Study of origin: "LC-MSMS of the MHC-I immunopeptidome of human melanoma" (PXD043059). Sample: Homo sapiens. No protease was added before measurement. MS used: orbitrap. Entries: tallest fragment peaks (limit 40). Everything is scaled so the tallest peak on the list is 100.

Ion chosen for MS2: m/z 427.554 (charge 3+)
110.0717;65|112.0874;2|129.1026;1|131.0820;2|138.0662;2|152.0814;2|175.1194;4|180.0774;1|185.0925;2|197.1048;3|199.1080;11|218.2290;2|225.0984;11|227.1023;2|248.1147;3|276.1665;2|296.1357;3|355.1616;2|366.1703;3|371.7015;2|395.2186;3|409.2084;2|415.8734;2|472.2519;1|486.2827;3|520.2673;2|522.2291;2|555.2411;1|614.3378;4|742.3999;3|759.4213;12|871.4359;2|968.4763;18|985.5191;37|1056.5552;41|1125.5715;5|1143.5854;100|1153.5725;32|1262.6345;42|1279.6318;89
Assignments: 175.1194 is y1, 276.1665 is y2, 759.4213 is y6, 985.5191 is y8, 1056.5552 is y9, 1143.5854 is y10, 225.0984 is b2, 296.1357 is b3, 522.2291 is b5, 486.2827 is y4-NH3, 614.3378 is y5-NH3, 742.3999 is y6-NH3, 371.7015 is y6-NH3++, 871.4359 is y7-NH3, 520.2673 is y9-NH3++, 1125.5715 is y10-H2O, 197.1048 is a2, 199.1080 is internal PE-CO, 227.1023 is internal PE, 355.1616 is internal PEQ, 110.0717 is H immonium, 112.0874 is R-NH3 immonium
Peptide call: HSAPEQQARTR (0.99)
Mods: none; Calculated mass: 1279.6381 Da; Bond coverage: 6 of 10; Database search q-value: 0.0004; Protein: Surfeit locus protein 6 (SURF6, O75683); Residues: 21-31; Order not fixed by the main ion series: P4-E5, Q6-R9